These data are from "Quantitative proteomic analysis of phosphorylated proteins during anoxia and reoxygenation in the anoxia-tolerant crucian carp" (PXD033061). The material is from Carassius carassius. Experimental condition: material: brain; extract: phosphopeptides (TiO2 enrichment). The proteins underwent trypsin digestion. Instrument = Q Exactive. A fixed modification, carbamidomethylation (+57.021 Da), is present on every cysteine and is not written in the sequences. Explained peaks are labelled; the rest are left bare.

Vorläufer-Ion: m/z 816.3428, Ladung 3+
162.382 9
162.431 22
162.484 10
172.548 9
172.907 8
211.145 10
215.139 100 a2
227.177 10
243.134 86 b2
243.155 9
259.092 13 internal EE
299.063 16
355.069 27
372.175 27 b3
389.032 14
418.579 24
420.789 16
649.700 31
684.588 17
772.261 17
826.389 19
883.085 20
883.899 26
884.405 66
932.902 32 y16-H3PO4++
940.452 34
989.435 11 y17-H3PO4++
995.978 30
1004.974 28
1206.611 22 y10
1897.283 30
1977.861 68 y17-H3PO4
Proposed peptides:
1) LEEIDES[Phospho]DDDLDDKPS[Phospho]PVKK - low, 60%
2) other - low, 40%
Neutral mass: 2446.007 Da